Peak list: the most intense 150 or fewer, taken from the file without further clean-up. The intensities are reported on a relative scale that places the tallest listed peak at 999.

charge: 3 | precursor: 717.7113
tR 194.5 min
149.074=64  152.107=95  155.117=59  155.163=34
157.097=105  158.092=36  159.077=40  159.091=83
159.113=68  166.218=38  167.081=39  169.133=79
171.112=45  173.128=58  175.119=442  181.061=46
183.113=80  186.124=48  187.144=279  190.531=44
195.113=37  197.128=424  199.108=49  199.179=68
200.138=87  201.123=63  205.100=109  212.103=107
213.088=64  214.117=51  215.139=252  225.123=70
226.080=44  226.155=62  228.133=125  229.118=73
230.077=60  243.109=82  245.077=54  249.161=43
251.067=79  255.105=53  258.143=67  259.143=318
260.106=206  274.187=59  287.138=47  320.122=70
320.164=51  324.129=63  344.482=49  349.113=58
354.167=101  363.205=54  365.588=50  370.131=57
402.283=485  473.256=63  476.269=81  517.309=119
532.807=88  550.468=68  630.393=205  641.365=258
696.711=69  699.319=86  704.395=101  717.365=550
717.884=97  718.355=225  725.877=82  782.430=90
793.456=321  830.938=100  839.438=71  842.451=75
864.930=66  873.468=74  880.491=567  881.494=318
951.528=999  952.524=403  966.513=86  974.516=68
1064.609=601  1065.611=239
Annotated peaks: 175.119 (y1) | 274.187 (y2) | 402.283 (y3) | 517.309 (y4) | 630.393 (y5) | 793.456 (y6) | 880.491 (y7) | 951.528 (y8) | 476.269 (y8 2+) | 1064.609 (y9) | 532.807 (y9 2+) | 782.430 (y13 2+) | 215.139 (b2) | 158.092 (y1-NH3) | 830.938 (y14-NH3 2+) | 197.128 (b2-H2O) | 187.144 (a2) | 159.077 (int(AS)) | 200.138 (int(NL-CO)) | 201.123 (int(LN(+0.98)-CO)) | 228.133 (int(NL)) | 229.118 (int(LN(+0.98))) | 243.109 (int(QN)) | 260.106 (int(MQ)) | 881.494 (y7 13C) | 952.524 (y8 13C) | 1065.611 (y9 13C)
Top hit: LTMQNLN(+0.98)DRLASYLDKVR
Estimated probability: 0.70
Alternatives: LTMQNLNDR(+0.98)LASYLDKVR (0.20)
Localization is not certain.
Measured neutral mass: 2150.112 Da

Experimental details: The sample is from Homo sapiens. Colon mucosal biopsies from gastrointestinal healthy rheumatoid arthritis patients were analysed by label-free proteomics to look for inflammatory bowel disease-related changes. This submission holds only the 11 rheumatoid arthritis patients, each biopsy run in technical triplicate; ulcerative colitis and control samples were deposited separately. Conditions of this sample: material: colon mucosa biopsy; clinical group: rheumatoid arthritis, gastrointestinal healthy; method: label-free LC-MS/MS, Q Exactive Plus, positive DDA. The enzyme used for digestion was trypsin. MS2 fragmentation method: HCD.